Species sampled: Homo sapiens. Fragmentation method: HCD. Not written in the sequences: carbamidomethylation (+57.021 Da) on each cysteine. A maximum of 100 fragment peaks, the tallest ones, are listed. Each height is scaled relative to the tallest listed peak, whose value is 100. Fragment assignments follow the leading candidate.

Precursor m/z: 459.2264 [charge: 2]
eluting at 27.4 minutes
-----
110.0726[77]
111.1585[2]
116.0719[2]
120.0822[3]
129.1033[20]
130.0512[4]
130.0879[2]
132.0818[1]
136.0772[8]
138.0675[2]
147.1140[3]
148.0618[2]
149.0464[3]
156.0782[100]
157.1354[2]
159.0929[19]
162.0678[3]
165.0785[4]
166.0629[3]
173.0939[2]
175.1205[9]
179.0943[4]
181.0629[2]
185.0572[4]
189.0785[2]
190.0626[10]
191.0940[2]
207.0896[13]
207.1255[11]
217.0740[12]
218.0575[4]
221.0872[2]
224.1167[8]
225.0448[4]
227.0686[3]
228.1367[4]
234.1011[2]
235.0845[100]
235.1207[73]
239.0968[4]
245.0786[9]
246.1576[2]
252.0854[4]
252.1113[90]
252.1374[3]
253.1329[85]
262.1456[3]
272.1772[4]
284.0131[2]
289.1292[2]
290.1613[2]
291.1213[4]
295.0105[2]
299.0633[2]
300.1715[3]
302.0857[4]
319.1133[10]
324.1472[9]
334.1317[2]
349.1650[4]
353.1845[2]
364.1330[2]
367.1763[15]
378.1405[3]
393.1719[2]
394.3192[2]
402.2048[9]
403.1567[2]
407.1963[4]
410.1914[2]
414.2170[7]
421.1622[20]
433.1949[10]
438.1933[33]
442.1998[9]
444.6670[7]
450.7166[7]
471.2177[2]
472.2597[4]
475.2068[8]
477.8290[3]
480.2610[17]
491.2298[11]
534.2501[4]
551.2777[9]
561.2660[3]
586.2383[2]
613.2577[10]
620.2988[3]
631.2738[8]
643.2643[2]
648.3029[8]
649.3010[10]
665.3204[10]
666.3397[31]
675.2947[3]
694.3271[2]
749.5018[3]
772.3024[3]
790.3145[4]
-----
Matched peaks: 156.0782: y1 +H, 253.1329: y2 +P, 367.1763: y3 +N, 480.2610: y4 +I, 666.3397: y5 +W, 402.2048: y6++ +H, 252.1113: b2 +NH, 438.1933: b3 +W, 551.2777: b4 +I, 665.3204: b5 +N, 138.0675: y1-H2O, 235.1207: y2-H2O, 349.1650: y3-H2O, 234.1011: b2-H2O, 235.0845: b2-NH3, 421.1622: b3-NH3, 534.2501: b4-NH3, 224.1167: a2, 450.7166: parent-NH3++, 228.1367: int IN, 272.1772: int WI-CO, 300.1715: int WI, 324.1472: int HW, 414.2170: int WIN, 110.0726: Imm-H, 159.0929: Imm-W
Peptide candidates: {"NHWINPH": "99%"}
PTMs: none
Theoretical neutral mass: 916.4304 Da
Precursor mass error: +8.6 ppm
Intensity explained: 69%
Bond coverage: 6 of 6
Species: Homo sapiens
Neutral mass: 916.438 Da